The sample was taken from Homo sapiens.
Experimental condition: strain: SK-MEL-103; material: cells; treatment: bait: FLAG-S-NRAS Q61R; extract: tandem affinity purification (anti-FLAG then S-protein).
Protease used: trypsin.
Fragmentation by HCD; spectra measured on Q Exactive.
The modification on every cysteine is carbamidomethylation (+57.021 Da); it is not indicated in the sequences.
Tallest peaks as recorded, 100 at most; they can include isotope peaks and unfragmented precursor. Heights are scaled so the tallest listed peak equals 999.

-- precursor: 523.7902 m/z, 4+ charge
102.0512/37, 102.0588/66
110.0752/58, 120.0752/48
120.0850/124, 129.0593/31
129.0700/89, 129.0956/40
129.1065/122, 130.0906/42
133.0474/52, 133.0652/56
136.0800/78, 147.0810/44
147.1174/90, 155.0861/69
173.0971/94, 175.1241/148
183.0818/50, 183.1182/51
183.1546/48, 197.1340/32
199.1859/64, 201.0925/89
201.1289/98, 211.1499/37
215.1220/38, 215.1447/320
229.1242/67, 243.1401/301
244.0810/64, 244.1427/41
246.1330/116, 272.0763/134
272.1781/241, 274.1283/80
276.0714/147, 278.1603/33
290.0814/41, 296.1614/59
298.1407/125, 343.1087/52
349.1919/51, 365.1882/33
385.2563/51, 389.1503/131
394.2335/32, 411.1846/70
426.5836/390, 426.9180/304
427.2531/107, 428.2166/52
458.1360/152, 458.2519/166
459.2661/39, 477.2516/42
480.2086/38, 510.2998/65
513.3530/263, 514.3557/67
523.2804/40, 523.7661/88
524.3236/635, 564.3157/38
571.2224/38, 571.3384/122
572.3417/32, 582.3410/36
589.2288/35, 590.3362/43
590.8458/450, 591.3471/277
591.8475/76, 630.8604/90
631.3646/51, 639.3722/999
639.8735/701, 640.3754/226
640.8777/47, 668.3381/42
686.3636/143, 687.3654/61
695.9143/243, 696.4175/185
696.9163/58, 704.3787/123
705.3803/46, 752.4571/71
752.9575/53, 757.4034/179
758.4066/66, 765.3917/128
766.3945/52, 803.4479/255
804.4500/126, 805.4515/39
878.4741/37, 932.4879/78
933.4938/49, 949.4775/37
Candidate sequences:
- EALDCILPPTRPTDKPLR [0.90]
PTMs: only the fixed ones; Precursor error: +8.1 ppm; Intensity explained: 43%; Bonds covered: 6 of 17; Measured neutral mass: 2091.132 Da; Peptide ends: one end was not made by the enzyme
Assignments: 385.2563: y3 | 513.3530: y4 | 590.8458: y10++ | 394.2335: y10+++ | 639.3722: y11++ | 426.5836: y11+++ | 695.9143: y12++ | 752.4571: y13++ | 589.2288: b5 | 630.8604: y11-NH3++ | 296.1614: b3-H2O | 411.1846: b4-H2O | 571.2224: b5-H2O | 389.1503: internal LDC | 668.3381: internal PTRPTD | 426.9180: y11+++ M+1 | 427.2531: y11+++ M+2 | 514.3557: y4 M+1 | 591.3471: y10++ M+1 | 591.8475: y10++ M+2 | 631.3646: y11-NH3++ M+1 | 639.8735: y11++ M+1 | 640.3754: y11++ M+2 | 640.8777: y11++ M+3 | 696.4175: y12++ M+1 | 696.9163: y12++ M+2 | 752.9575: y13++ M+1